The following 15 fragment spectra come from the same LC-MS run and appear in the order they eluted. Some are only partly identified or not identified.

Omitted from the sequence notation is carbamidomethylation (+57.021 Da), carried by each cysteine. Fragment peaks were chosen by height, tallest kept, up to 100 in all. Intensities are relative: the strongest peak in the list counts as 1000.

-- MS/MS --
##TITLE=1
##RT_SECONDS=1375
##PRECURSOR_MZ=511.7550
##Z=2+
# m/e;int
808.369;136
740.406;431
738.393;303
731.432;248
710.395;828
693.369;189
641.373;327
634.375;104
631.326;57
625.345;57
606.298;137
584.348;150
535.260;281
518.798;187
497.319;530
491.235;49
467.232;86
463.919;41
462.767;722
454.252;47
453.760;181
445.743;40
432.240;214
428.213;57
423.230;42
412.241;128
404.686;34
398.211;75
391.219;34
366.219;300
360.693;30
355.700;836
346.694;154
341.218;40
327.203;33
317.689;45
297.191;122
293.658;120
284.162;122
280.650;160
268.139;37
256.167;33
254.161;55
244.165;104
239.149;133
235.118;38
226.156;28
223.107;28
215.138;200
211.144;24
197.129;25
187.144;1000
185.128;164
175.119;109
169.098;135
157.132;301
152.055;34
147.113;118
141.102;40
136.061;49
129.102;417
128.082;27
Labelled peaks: 147.113: y1 | 244.165: y2 | 497.319: y4 | 584.348: y5 | 641.373: y6 | 808.369: y7 | 404.686: y7^2 | 215.138: b2 | 129.102: y1-H2O | 226.156: y2-H2O | 710.395: y7-H3PO4 | 355.700: y7-H3PO4^2 | 412.241: y8-H3PO4^2 | 197.129: b2-H2O | 284.162: b3-H3PO4 | 428.213: b5-H3PO4 | 187.144: a2 | 462.767: parent-H3PO4^2 | 254.161: int PR | 398.211: int GSPR
Peptide candidates:
1. TLS(+79.97)GSPRPK - high, 99%
Organism: Homo sapiens
Neutral mass: 1021.495 Da
Residues whose order the peaks leave open: T1-L2, P6-R7

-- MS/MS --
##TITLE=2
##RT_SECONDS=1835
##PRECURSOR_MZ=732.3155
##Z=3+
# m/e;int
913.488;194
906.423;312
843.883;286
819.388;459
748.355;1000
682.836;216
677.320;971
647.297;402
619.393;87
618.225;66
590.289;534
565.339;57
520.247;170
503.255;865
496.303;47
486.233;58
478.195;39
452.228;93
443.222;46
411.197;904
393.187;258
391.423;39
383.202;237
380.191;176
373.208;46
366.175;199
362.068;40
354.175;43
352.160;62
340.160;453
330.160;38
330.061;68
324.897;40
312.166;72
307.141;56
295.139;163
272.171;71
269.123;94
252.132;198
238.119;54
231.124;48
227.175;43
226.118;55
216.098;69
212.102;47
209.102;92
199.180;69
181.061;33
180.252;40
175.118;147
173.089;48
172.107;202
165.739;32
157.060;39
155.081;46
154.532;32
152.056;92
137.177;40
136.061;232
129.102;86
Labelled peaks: 175.118: y1 | 503.255: y5 | 252.132: y5^2 | 590.289: y6 | 677.320: y7 | 748.355: y8 | 819.388: y9 | 906.423: y10 | 212.102: b3 | 269.123: b4 | 340.160: b5 | 411.197: b6 | 486.233: y5-NH3 | 330.160: y7-H2O^2 | 843.883: y20-H3PO4^2 | 393.187: b6-H2O | 312.166: a5 | 383.202: a6 | 155.081: int GP | 226.118: int PGA
Peptide candidates:
1. GGPGAAPGGAS(+79.97)PASSSSAASSPSSGR - low, 45%
2. GGPGAAPGGASPASS(+79.97)SSAASSPSSGR - very low, 15%
3. GGPGAAPGGASPAS(+79.97)SSSAASSPSSGR - very low, 15%
4. GGPGAAPGGASPASSS(+79.97)SAASSPSSGR - very low, 10%
Organism: Homo sapiens
Neutral mass: 2193.925 Da

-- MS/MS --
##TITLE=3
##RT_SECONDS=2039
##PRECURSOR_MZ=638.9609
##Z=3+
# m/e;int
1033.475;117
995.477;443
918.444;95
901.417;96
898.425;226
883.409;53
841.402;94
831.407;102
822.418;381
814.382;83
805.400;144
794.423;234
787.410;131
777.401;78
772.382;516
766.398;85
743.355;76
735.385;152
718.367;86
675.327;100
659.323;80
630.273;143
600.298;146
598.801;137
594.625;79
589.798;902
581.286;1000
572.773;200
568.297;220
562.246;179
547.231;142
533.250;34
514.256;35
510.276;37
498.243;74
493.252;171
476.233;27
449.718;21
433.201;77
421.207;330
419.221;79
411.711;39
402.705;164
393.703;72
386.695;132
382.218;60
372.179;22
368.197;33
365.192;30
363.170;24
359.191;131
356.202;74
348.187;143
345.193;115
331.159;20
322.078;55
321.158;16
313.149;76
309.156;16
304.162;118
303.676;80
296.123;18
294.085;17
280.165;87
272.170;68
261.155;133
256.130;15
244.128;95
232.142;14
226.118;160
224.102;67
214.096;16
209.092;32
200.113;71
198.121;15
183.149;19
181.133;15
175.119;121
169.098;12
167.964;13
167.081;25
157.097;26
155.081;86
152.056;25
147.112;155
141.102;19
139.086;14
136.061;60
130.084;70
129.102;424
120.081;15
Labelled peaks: 175.119: y1 | 304.162: y2 | 433.201: y3 | 562.246: y4 | 675.327: y5 | 772.382: y6 | 386.695: y6^2 | 547.231: y9^2 | 356.202: b3 | 510.276: b5 | 735.385: b7 | 368.197: b7^2 | 822.418: b8 | 411.711: b8^2 | 841.402: y7-H3PO4 | 421.207: y7-H3PO4^2 | 898.425: y8-H3PO4 | 449.718: y8-H3PO4^2 | 995.477: y9-H3PO4 | 498.243: y9-H3PO4^2 | 493.252: b5-NH3 | 718.367: b7-NH3 | 359.191: b7-H2O^2 | 805.400: b8-NH3 | 402.705: b8-H2O^2 | 794.423: a8 | 313.149: int PQS | 322.078: int PGS(+79.97) | 382.218: int ARPG
Peptide candidates:
1. QARPGPQSPGS(+79.97)PLEEER - high, 99%
Neutral mass: 1913.861 Da
Residues whose order the peaks leave open: Q1-R3, P4-G5, P6-Q7, P9-S11

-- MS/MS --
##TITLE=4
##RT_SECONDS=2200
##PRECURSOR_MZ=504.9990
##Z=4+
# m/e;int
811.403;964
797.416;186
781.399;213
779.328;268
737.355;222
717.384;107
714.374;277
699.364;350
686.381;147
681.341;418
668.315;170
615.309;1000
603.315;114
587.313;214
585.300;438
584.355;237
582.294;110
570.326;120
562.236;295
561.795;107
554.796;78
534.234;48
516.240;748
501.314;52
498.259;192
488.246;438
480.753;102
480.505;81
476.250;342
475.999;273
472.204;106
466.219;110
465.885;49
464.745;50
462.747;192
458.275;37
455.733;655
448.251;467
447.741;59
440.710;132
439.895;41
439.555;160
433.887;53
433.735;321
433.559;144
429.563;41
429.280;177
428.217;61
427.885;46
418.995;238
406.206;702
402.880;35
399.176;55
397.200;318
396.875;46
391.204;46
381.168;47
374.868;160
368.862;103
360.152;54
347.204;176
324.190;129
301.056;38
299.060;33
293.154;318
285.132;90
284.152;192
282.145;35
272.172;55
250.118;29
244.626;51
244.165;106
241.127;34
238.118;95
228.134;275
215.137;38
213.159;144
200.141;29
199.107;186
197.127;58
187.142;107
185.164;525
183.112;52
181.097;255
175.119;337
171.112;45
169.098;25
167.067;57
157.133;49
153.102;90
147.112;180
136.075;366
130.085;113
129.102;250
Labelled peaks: 175.119: y1 | 347.204: y3 | 448.251: y4 | 293.154: y5^2 | 811.403: y7 | 406.206: y7^2 | 462.747: y8^2 | 561.795: y10^2 | 374.868: y10^3 | 440.710: y15^4 | 516.240: b4 | 615.309: b5 | 714.374: b6 | 284.152: y5-H2O^2 | 397.200: y7-H2O^2 | 603.315: y11-H3PO4^2 | 241.127: b2-NH3 | 797.416: b7-H3PO4 | 447.741: b8-H3PO4^2 | 498.259: b9-H3PO4^2 | 554.796: b10-H3PO4^2 | 488.246: a4 | 587.313: a5 | 686.381: a6 | 480.505: parent-H3PO4^4 | 171.112: int PT-CO | 181.097: int PT-H2O | 187.142: int TL-CO | 197.127: int TL-H2O | 199.107: int PT | 215.137: int TL | 480.753: parent-H3PO4^4 isotope
Peptide candidates:
1. TREEVVT(+79.97)PTLPEHTATR - high, 99%
Organism: Homo sapiens
Neutral mass: 2015.967 Da
Residues whose order the peaks leave open: T1-R2, P8-T9, P11-E12, A15-T16

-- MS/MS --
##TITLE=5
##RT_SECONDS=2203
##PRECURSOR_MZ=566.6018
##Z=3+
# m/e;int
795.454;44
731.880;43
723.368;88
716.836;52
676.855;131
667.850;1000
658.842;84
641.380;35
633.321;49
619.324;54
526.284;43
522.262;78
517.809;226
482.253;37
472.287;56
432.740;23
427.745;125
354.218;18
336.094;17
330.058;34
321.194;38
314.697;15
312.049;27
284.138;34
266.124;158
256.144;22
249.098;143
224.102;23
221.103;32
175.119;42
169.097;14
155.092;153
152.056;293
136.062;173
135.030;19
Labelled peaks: 175.119: y1 | 472.287: y4 | 314.697: y5^2 | 427.745: y7^2 | 716.836: y11^2 | 266.124: b2 | 526.284: y9-H3PO4^2 | 619.324: y10-H3PO4^2 | 667.850: y11-H3PO4^2 | 731.880: y12-H3PO4^2 | 249.098: b2-NH3 | 256.144: int PW-CO | 284.138: int PW
Peptide candidates:
1. HQPWQS(+79.97)PERPLSR - high, 99%
Organism: Homo sapiens
Neutral mass: 1696.784 Da
Residues whose order the peaks leave open: H1-Q2, P3-S6, P7-E8, P10-S12

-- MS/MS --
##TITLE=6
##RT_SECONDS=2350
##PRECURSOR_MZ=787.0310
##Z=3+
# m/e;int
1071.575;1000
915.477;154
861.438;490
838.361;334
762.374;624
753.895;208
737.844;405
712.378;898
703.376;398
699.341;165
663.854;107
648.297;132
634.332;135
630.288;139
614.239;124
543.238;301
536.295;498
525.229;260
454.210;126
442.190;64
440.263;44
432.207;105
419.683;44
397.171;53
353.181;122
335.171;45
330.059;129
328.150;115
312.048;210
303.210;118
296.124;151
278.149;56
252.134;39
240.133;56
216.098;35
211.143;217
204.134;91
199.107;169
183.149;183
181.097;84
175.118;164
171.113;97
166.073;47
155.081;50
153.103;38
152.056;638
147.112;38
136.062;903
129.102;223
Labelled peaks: 175.118: y1 | 303.210: y2 | 762.374: y6 | 861.438: y7 | 1071.575: y9 | 536.295: y9^2 | 663.854: y12^2 | 712.378: y13^2 | 199.107: b2 | 328.150: b3 | 543.238: b5 | 703.376: y13-H2O^2 | 753.895: y14-H3PO4^2 | 181.097: b2-H2O | 397.171: b4-H2O | 525.229: b5-H2O | 838.361: b8-H3PO4 | 171.113: a2 | 155.081: int PG | 183.149: int PL-CO | 211.143: int PL | 216.098: int SQ | 252.134: int PPG | 353.181: int PPGT | 442.190: int PESQ
Peptide candidates:
1. TPESQPDT(+79.97)PPGTPLVSQDEKR - fairly high, 95%
Organism: Homo sapiens
Neutral mass: 2358.071 Da
Residues whose order the peaks leave open: T1-P2, S4-Q5, P6-T8, P10-T12, P13-L14, S16-E19

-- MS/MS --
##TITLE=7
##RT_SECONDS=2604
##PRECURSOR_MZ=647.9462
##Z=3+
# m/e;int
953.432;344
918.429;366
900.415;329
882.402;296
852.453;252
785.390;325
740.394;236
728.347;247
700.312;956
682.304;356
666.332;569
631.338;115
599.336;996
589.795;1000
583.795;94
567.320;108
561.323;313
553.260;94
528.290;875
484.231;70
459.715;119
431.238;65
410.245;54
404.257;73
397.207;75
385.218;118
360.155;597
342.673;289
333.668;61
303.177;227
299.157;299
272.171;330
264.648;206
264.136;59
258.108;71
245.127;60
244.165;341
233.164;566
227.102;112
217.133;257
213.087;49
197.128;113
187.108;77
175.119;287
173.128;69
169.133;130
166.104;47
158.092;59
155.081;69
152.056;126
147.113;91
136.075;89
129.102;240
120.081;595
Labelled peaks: 175.119: y1 | 303.177: y3 | 431.238: y4 | 528.290: y5 | 264.648: y5^2 | 197.128: b2 | 397.207: b4 | 700.312: b7 | 158.092: y1-NH3 | 299.157: y6-H3PO4^2 | 342.673: y7-H3PO4^2 | 785.390: y8-H3PO4 | 900.415: y9-H3PO4 | 553.260: b6-H2O | 682.304: b7-H2O | 169.133: a2 | 360.155: int PFD | 120.081: immonium F
Peptide candidates:
1. VPEASSEPFDTSS(+79.97)PQAGR - fairly high, 95%
Organism: Homo sapiens
Neutral mass: 1940.817 Da
Residues whose order the peaks leave open: V1-P2, E3-A4, S5-E7, P8-S13, A16-G17

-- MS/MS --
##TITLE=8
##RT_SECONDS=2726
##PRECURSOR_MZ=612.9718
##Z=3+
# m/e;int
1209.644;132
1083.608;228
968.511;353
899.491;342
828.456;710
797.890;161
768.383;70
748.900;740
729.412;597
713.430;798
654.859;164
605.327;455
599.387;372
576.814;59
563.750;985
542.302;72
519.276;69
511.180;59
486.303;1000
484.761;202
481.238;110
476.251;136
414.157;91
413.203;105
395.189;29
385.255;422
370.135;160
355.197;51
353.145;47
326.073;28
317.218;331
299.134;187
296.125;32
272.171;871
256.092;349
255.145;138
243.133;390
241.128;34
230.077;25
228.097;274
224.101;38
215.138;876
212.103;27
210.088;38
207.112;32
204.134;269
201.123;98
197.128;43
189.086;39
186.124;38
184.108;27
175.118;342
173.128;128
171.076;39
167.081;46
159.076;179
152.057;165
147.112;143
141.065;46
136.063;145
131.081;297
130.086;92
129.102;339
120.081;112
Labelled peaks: 147.112: y1 | 204.134: y2 | 317.218: y3 | 519.276: y5 | 729.412: y7 | 1083.608: y10 | 542.302: y10^2 | 797.890: y15^2 | 243.133: b2 | 129.102: y1-H2O | 130.086: y1-NH3 | 186.124: y2-H2O | 576.814: y11-H3PO4^2 | 1209.644: y12-H3PO4 | 605.327: y12-H3PO4^2 | 654.859: y13-H3PO4^2 | 748.900: y15-H3PO4^2 | 413.203: b4-H2O | 215.138: a2 | 355.197: int PEK
Peptide candidates:
1. LESTVGS(+79.97)PEKPLSDLGK - high, 99%
Organism: Homo sapiens
Neutral mass: 1835.894 Da
Residues whose order the peaks leave open: L1-E2, S3-S7, P8-K10, P11-L12, S13-D14

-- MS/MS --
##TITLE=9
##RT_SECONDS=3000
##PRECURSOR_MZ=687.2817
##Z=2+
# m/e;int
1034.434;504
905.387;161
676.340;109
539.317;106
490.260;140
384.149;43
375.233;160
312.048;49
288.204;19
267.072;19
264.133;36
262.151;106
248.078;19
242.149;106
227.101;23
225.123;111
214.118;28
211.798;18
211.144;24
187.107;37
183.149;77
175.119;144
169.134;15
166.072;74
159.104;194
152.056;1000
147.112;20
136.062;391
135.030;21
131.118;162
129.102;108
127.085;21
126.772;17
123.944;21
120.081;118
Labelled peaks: 175.119: y1 | 262.151: y2 | 375.233: y3 | 490.260: y4 | 676.340: y5 | 242.149: b2 | 905.387: y7-H3PO4 | 1034.434: y8-H3PO4 | 225.123: b2-NH3
Peptide candidates:
1. LQES(+79.97)CWDLSR - high, 99%
Organism: Homo sapiens
Neutral mass: 1372.549 Da
Residues whose order the peaks leave open: L1-Q2, E3-C5

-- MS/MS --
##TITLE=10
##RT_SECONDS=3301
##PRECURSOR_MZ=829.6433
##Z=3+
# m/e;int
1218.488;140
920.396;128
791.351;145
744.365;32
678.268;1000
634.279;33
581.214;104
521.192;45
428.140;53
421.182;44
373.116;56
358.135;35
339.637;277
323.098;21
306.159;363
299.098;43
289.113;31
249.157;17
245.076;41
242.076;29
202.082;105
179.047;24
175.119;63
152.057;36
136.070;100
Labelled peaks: 175.119: y1 | 306.159: y2 | 421.182: y3 | 581.214: y4 | 678.268: y5 | 339.637: y5^2 | 791.351: y6 | 920.396: y7 | 202.082: b2 | 289.113: b3 | 1218.488: y11-H3PO4 | 358.135: b4-H2O | 521.192: b5-H2O | 634.279: b6-H2O | 245.076: int DE | 373.116: int PCD
Peptide candidates:
1. SNSSYLGSDEMGS(+79.97)GDELPCDMR - medium, 75%
2. SNSS(+79.97)YLGSDEMGSGDELPCDMR - very low, 10%
Organism: Homo sapiens
Neutral mass: 2485.908 Da

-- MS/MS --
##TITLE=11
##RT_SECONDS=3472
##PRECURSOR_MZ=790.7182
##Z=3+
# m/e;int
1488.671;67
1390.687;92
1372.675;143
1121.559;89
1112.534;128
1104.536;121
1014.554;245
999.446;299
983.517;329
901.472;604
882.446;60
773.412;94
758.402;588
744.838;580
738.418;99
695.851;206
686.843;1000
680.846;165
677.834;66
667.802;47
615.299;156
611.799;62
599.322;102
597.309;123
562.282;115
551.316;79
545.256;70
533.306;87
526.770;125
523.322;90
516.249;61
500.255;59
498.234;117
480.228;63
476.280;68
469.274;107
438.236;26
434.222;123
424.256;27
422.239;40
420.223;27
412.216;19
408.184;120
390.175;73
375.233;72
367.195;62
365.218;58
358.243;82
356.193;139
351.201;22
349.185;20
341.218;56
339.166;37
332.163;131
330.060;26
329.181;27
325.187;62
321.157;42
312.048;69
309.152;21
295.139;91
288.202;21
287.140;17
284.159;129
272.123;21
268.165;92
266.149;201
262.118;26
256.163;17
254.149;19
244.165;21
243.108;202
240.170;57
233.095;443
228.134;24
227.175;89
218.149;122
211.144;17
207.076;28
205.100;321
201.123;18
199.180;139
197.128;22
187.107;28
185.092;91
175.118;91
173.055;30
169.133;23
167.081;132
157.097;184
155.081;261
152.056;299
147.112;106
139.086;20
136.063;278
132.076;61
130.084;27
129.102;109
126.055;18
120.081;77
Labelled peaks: 147.112: y1 | 244.165: y2 | 243.108: b4 | 356.193: b5 | 469.274: b6 | 983.517: b10 | 1390.687: b13 | 695.851: b13^2 | 1112.534: b20^2 | 129.102: y1-H2O | 130.084: y1-NH3 | 1372.675: b13-H2O | 686.843: b13-H2O^2
Peptide candidates:
1. GGGALLGDRWILT(+79.97)AAHT(+79.97)IYPK - very low, 35%
2. GGGALLGDRWILT(+79.97)AAHT(+79.97)LYPK - very low, 35%
3. GGGALLGDRWILT(+79.97)AAHTIY(+79.97)PK - very low, 15%
Neutral mass: 2369.133 Da

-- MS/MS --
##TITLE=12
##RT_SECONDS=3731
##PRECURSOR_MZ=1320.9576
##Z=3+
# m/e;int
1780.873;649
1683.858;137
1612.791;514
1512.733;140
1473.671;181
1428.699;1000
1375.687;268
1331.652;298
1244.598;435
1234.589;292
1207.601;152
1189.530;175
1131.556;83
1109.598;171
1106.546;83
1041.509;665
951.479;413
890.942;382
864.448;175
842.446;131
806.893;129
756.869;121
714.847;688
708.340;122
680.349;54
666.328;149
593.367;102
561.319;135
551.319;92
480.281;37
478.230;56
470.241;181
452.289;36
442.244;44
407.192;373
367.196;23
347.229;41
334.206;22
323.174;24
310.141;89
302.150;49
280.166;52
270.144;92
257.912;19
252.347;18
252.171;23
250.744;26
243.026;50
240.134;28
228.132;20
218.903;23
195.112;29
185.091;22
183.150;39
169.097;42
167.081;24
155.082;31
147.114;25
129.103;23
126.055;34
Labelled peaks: 147.114: y1 | 347.229: y3 | 551.319: y5 | 864.448: y8 | 951.479: y9 | 1234.589: y12 | 1331.652: y13 | 666.328: y13^2 | 1428.699: y14 | 714.847: y14^2 | 1612.791: y16 | 806.893: y16^2 | 1780.873: y18 | 890.942: y18^2 | 1041.509: y21^2 | 1244.598: y25^2 | 1473.671: b13 | 129.103: y1-H2O | 270.144: b3-H3PO4 | 367.196: b4-H3PO4 | 480.281: b5-H3PO4 | 593.367: b6-H3PO4 | 1207.601: b11-H3PO4 | 1375.687: b13-H3PO4 | 155.082: int PG | 167.081: int SP-H2O | 169.097: int PA | 185.091: int SP | 195.112: int PP | 302.150: int PGF | 310.141: int PPD | 407.192: int PPPD | 470.241: int PGFPA | 478.230: int PPPAD
Peptide candidates:
1. S(+79.97)LSPILPGRHS(+79.97)PAPPPDPGFPAPSPPPADSPSEGFSLK - low, 50%
2. SLS(+79.97)PILPGRHS(+79.97)PAPPPDPGFPAPSPPPADSPSEGFSLK - low, 40%
Organism: Homo sapiens
Neutral mass: 3959.851 Da

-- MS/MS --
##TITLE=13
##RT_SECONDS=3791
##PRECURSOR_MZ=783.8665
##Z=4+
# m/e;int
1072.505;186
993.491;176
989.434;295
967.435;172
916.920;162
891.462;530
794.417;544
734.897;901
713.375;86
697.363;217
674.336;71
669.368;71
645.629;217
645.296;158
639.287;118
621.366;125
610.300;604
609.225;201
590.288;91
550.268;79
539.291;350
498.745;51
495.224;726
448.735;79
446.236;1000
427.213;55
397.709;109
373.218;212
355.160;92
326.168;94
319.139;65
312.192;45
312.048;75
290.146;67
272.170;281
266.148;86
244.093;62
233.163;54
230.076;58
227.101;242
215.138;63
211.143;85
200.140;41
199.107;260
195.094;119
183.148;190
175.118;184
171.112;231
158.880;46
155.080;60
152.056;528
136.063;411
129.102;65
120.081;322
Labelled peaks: 175.118: y1 | 373.218: y3 | 319.139: y5^2 | 989.434: y9 | 495.224: y9^2 | 199.107: b2 | 312.192: b3 | 427.213: b4 | 967.435: b18^2 | 645.296: b18^3 | 1072.505: b20^2 | 539.291: y5-H3PO4 | 697.363: y7-H3PO4 | 794.417: y8-H3PO4 | 397.709: y8-H3PO4^2 | 891.462: y9-H3PO4 | 446.236: y9-H3PO4^2 | 171.112: a2 | 155.080: int GP | 183.148: int PL-CO | 211.143: int PL | 227.101: int PE | 326.168: int PLD | 609.225: int PGDHSD | 120.081: immonium F | 645.629: b18^3 isotope
Peptide candidates:
1. TPLDLFAHFGPEPGDHSDPLPPSAPS(+79.97)PTR - fairly high, 90%
Organism: Homo sapiens
Neutral mass: 3131.437 Da
Residues whose order the peaks leave open: T1-P2, L5-D18, P19-L20, P21-A24, P25-S26, P27-T28

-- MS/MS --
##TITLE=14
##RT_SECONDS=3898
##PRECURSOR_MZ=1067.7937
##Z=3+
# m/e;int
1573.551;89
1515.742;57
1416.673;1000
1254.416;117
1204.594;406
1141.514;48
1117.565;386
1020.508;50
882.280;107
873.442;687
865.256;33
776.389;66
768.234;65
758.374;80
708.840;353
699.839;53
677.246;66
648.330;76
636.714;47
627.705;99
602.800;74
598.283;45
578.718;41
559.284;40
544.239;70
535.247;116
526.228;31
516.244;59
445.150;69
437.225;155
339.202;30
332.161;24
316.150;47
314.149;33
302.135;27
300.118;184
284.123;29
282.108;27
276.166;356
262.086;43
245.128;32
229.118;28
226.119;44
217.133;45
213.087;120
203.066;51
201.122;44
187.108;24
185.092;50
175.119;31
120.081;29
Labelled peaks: 175.119: y1 | 276.166: y2 | 535.247: y5 | 648.330: y6 | 776.389: y8 | 873.442: y9 | 437.225: y9^2 | 1020.508: y10 | 1117.565: y11 | 559.284: y11^2 | 1204.594: y12 | 602.800: y12^2 | 1416.673: y14 | 708.840: y14^2 | 1515.742: y15 | 758.374: y15^2 | 262.086: b2 | 768.234: b6 | 882.280: b7 | 1573.551: b14 | 699.839: y14-H2O^2 | 445.150: b4-H3PO4 | 865.256: b7-NH3 | 1254.416: b11-H2O | 185.092: int SP | 187.108: int SV | 201.122: int DI-CO | 203.066: int DS | 213.087: int PD | 217.133: int PF-CO | 226.119: int PQ | 229.118: int DI | 245.128: int PF | 282.108: int PDS-H2O | 284.123: int DSV-H2O | 300.118: int PDS | 302.135: int DSV | 314.149: int SPF-H2O | 316.150: int SDI | 332.161: int SPF | 339.202: int PGAL | 544.239: int PDSPF | 120.081: immonium F
Peptide candidates:
1. TCNS(+79.97)PQNSTDSVSDIVPDSPFPGALGSDTR - high, 98%
Organism: Homo sapiens
Neutral mass: 3200.359 Da
Residues whose order the peaks leave open: T1-C2, N3-Q6, S8-D14, P17-D18, G23-A24, G26-D28

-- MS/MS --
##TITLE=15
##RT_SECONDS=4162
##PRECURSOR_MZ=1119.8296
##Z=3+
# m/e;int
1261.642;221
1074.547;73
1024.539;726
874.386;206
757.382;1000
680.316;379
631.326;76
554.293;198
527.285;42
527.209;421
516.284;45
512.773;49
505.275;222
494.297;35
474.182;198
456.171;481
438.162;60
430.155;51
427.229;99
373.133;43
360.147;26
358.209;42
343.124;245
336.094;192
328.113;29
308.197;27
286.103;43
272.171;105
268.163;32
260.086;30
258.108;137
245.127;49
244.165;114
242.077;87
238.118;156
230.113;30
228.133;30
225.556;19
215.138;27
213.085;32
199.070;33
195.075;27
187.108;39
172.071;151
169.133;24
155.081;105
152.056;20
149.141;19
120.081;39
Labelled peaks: 244.165: y2 | 358.209: y3 | 757.382: y8 | 1024.539: y11 | 512.773: y11^2 | 680.316: y14^2 | 258.108: b3 | 373.133: b4 | 474.182: b5 | 554.293: y12-H3PO4^2 | 1261.642: y14-H3PO4 | 631.326: y14-H3PO4^2 | 456.171: b5-H2O | 527.209: b6-H2O | 230.113: a3 | 155.081: int GP | 172.071: int GN | 213.085: int DP | 242.077: int GSD-H2O | 245.127: int PF | 260.086: int GSD | 268.163: int PGL | 328.113: int DDP | 336.094: int PGT(+79.97) | 430.155: int QADD | 120.081: immonium F
Peptide candidates:
1. (+42.01)-AGSDTAPFLSQADDPDDGPVPGT(+79.97)PGLPGSTGNPK - fairly high, 90%
Organism: Homo sapiens
Neutral mass: 3356.467 Da
Residues whose order the peaks leave open: A1-S3, A6-V20, P21-T23, P24-L26, P27-G31, P33-K34

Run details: This sample is of Homo sapiens origin. Experimental condition: material: cancer cell line. The proteins underwent trypsin digestion. Analysis was carried out on Q Exactive Plus.